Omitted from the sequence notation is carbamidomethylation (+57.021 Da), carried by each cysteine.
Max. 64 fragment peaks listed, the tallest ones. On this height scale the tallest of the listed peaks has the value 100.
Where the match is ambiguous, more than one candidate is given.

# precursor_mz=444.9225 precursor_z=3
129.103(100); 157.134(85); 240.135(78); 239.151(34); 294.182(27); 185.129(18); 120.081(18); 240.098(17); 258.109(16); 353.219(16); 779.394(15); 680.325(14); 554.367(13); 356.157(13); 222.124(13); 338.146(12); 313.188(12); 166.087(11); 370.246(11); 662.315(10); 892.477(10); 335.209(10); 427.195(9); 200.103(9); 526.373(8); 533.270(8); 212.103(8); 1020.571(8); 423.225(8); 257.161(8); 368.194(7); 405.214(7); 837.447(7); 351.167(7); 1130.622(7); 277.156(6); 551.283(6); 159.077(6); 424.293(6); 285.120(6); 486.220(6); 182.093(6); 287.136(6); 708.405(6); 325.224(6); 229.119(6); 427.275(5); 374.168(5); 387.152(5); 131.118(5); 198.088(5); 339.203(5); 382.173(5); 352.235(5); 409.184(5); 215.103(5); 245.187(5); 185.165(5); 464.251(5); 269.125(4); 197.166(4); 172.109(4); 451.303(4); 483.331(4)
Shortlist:
1. ALQKIVEQEKF [firm]
Formula: C61H101N15O18 | Precursor mass error: +0.6 ppm | Bonds covered: 9 of 10 | Protein's organism: Caenorhabditis elegans | Neutral mass: 1331.746 Da | Order taken from the database: A1-L2
Annotated peaks: 157.134 [a2], 294.182 [y2], 185.129 [b2], 120.081 [immonium F], 779.394 [y6], 680.325 [y5], 554.367 [b5], 313.188 [b3], 166.087 [y1], 370.246 [int. LQK], 662.315 [y5-18], 892.477 [y7], 526.373 [a5], 533.270 [y4-18], 1020.571 [y8], 423.225 [y3], 405.214 [y3-18], 1130.622 [y9-18], 277.156 [y2-17], 551.283 [y4], 486.220 [int. VEQE], 387.152 [int. EQE], 483.331 [int. LQKI]

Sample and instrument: Sample species: Caenorhabditis elegans. Sample conditions: strain: syp-4::ha(ie29); gfp::cosa-1(meIs8); genotype: HA-tagged SYP-4, GFP-tagged COSA-1; material: meiotic nuclei from germline; time: young adult (48 hours after L1); medium: peptone-enriched nematode growth medium with E. coli OP50; treatment: bait: anti-HA antibody (SYP-4::HA); extract: anti-HA immunoprecipitation, in-gel digestion. Protein digestion was performed with chymotrypsin.